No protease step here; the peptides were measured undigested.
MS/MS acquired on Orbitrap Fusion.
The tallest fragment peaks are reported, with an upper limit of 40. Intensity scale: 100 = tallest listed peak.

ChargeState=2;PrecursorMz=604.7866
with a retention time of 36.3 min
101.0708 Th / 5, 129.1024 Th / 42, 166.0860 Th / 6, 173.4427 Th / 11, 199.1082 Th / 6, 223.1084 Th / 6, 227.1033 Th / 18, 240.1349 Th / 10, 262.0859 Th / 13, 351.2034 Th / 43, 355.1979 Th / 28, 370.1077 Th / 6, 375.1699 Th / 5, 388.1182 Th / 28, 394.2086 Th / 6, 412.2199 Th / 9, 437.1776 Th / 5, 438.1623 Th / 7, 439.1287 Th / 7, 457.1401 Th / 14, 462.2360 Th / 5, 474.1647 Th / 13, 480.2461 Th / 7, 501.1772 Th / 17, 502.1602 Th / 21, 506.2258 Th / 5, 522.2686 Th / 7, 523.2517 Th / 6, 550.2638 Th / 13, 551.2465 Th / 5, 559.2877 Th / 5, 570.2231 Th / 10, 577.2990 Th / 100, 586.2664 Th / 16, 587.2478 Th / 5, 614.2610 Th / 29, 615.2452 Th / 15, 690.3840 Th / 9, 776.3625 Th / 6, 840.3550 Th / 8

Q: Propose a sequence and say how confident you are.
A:
  QEM[+15.9949]NIPEKGF, almost certain

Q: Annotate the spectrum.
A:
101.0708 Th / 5 a1, 129.1024 Th / 42 unassigned, 166.0860 Th / 6 y1, 173.4427 Th / 11 unassigned, 199.1082 Th / 6 int. PE-CO, 223.1084 Th / 6 y2, 227.1033 Th / 18 int. PE, 240.1349 Th / 10 unassigned, 262.0859 Th / 13 int. M[+15.9949]N, 351.2034 Th / 43 y3, 355.1979 Th / 28 int. PEK, 370.1077 Th / 6 unassigned, 375.1699 Th / 5 int. M[+15.9949]NI, 388.1182 Th / 28 b3-NH3, 394.2086 Th / 6 unassigned, 412.2199 Th / 9 int. PEKG, 437.1776 Th / 5 unassigned, 438.1623 Th / 7 unassigned, 439.1287 Th / 7 unassigned, 457.1401 Th / 14 unassigned, 462.2360 Th / 5 y4-H2O, 474.1647 Th / 13 unassigned, 480.2461 Th / 7 y4, 501.1772 Th / 17 b4-H2O, 502.1602 Th / 21 b4-NH3, 506.2258 Th / 5 unassigned, 522.2686 Th / 7 unassigned, 523.2517 Th / 6 unassigned, 550.2638 Th / 13 unassigned, 551.2465 Th / 5 unassigned, 559.2877 Th / 5 y5-H2O, 570.2231 Th / 10 unassigned, 577.2990 Th / 100 y5, 586.2664 Th / 16 unassigned, 587.2478 Th / 5 unassigned, 614.2610 Th / 29 b5-H2O, 615.2452 Th / 15 b5-NH3, 690.3840 Th / 9 y6, 776.3625 Th / 6 unassigned, 840.3550 Th / 8 b7-H2O

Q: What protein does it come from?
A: Pogo transposable element with KRAB domain (POGK, Q9P215), residues 294 to 303.

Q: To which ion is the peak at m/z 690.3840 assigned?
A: The identity of the m/z 690.3840 peak is y6: the last 6 residues (IPEKGF), charge 1+.

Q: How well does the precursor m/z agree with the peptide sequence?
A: From the calculated m/z, 604.7844, an error of +3.6 ppm follows.